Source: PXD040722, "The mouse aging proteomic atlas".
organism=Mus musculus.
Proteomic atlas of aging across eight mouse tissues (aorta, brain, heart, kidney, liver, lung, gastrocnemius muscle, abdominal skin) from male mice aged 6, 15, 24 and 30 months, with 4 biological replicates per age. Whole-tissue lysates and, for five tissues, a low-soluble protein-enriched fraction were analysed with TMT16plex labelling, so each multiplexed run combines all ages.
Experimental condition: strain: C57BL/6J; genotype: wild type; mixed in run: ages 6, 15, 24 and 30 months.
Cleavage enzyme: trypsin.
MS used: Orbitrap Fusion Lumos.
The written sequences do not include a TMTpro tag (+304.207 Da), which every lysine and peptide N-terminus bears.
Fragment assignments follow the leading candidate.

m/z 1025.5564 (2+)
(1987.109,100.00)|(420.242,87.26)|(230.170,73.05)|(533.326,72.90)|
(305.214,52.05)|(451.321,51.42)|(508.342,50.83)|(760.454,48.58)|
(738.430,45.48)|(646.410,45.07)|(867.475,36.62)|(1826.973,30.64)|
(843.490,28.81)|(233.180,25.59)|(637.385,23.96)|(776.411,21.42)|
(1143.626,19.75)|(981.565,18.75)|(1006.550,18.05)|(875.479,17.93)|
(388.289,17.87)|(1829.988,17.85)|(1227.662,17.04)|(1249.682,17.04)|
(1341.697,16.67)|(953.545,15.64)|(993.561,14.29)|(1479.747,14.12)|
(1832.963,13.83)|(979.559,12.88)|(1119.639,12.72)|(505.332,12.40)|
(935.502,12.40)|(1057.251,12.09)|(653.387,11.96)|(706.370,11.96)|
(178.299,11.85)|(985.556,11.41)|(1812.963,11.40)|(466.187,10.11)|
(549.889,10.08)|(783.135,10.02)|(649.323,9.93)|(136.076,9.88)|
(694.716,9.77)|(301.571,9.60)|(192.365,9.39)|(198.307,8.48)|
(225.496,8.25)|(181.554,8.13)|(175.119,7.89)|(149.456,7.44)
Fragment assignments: 451.321 = y1, 508.342 = y2, 637.385 = y3, 738.430 = y4, 867.475 = y5, 1143.626 = y7, 420.242 = b1, 533.326 = b2, 646.410 = b3, 760.454 = b4, 843.490 = b5-CH4SO, 1006.550 = b6-CH4SO, 1119.639 = b7-CH4SO, 505.332 = a2, 993.561 = prec-CH4SO 2+, 136.076 = imm Y, 305.214 = cleaved tag
Possible identities:
* DLLNM(+15.99)YIETEGK, almost certain
Modifications: oxidation on M5; Formula: C78[13C]14H150N16[15N]4O29S; Calculated mass: 2049.0949 Da; Mass error: +1.6 ppm; Share of listed intensity explained: 50%; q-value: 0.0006; Protein: Heat shock protein 105 kDa (Hsph1, Q61699); Organism: Mus musculus; Observed mass: 2049.098 Da; Stretches of unproven order: Y6-I7